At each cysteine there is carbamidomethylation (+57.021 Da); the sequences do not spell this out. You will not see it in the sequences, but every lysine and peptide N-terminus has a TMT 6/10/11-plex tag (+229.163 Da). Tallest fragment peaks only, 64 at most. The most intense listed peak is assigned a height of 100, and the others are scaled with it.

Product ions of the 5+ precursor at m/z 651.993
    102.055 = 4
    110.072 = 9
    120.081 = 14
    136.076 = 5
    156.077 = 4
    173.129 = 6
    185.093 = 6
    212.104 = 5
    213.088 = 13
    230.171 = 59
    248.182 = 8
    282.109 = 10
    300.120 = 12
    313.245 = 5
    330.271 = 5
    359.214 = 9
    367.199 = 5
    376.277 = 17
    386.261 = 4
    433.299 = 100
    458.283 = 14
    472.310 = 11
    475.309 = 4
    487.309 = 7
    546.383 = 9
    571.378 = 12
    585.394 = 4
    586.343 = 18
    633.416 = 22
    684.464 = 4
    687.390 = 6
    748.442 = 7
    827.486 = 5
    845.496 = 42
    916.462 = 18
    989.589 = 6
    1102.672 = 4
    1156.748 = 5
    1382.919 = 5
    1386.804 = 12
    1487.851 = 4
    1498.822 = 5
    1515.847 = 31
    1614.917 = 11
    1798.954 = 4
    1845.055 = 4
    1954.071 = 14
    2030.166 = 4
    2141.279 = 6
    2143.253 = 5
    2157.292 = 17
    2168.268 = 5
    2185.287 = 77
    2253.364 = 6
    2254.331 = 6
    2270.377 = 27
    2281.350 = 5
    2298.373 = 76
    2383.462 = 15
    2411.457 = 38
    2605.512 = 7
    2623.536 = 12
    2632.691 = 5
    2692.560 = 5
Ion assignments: 376.277 -> y1 +K, 433.299 -> y2 +G, 546.383 -> y3 +I, 633.416 -> y4 +S, 748.442 -> y5 +D, 845.496 -> y6 +P, 359.214 -> b1 +E, 458.283 -> b2 +V, 586.343 -> b3 +Q, 687.390 -> b4 +T, 916.462 -> b6 +ND, 1386.804 -> b8 +LK, 1515.847 -> b9 +E, 1614.917 -> b10 +V, 2185.287 -> b13 +VNK, 2298.373 -> b14 +L, 2411.457 -> b15 +I, 2623.536 -> b17 +PD, 827.486 -> y6-H2O, 1498.822 -> b9-NH3, 2168.268 -> b13-NH3, 2281.350 -> b14-NH3, 2605.512 -> b17-H2O, 2692.560 -> b18-H2O, 1487.851 -> a9, 2157.292 -> a13, 2270.377 -> a14, 2383.462 -> a15, 185.093 -> int PD-CO, 213.088 -> int PD, 282.109 -> int PDS-H2O, 300.120 -> int PDS, 472.310 -> int NK, 487.309 -> int KE, 571.378 -> int VNK, 585.394 -> int NKL, 684.464 -> int VNKL, 102.055 -> imm. E, 230.171 -> tag ion
Proposed sequence: EVQTNDLKEVVNKLIPDSIGK
Match confidence: very high
PTMs: only the fixed ones
Formula: C134[13C]16H255N31[15N]4O43
Theoretical neutral mass: 3254.9261 Da
Intensity explained: 83%
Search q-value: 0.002
Protein match: Small ribosomal subunit protein eS1 (RPS3A, P61247)
Protein positions: 175-195
Protein's organism: Homo sapiens

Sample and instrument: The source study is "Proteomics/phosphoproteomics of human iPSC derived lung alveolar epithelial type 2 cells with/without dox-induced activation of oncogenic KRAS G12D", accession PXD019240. Derived from Homo sapiens. The protein sample was treated with trypsin for digestion. Data were collected on Q Exactive HF-X. Where isotope peaks gave a fragment's charge, it was converted to its singly charged m/z.